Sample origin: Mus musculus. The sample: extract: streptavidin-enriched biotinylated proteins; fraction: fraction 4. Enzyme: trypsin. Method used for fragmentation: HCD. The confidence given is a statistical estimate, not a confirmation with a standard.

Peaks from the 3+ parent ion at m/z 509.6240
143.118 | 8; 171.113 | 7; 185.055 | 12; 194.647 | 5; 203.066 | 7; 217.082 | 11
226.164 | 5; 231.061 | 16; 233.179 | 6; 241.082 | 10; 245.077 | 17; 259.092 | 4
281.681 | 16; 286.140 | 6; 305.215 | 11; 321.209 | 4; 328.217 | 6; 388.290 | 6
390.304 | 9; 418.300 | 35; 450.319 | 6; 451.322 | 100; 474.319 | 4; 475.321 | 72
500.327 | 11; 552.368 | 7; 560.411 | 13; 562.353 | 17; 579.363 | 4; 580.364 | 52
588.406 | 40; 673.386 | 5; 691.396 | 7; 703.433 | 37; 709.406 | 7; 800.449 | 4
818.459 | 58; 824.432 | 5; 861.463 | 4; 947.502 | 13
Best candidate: [TMTpro]-IGLDDEEK[TMTpro] [almost certain, 99%]
Precursor mass error: +1.1 ppm
Matched intensity: 88%
Bonds covered: 7 of 7
Species: Mus musculus
Fragment assignments:
143.118 | 8 int GL-CO; 171.113 | 7 int GL; 185.055 | 12 ?; 194.647 | 5 ?; 203.066 | 7 int DD-CO; 217.082 | 11 int DE-CO
226.164 | 5 y(1)(2+); 231.061 | 16 int DD; 233.179 | 6 ?; 241.082 | 10 int EE-H2O; 245.077 | 17 int DE; 259.092 | 4 int EE
281.681 | 16 y(2)-H2O(2+); 286.140 | 6 int GLD; 305.215 | 11 tag ion; 321.209 | 4 ?; 328.217 | 6 ?; 388.290 | 6 ?
390.304 | 9 a(1); 418.300 | 35 b(1); 450.319 | 6 ?; 451.322 | 100 y(1); 474.319 | 4 ?; 475.321 | 72 b(2)
500.327 | 11 ?; 552.368 | 7 ?; 560.411 | 13 a(3); 562.353 | 17 y(2)-H2O; 579.363 | 4 ?; 580.364 | 52 y(2)
588.406 | 40 b(3); 673.386 | 5 ?; 691.396 | 7 y(3)-H2O; 703.433 | 37 b(4); 709.406 | 7 y(3); 800.449 | 4 b(5)-H2O
818.459 | 58 b(5); 824.432 | 5 y(4); 861.463 | 4 ?; 947.502 | 13 b(6)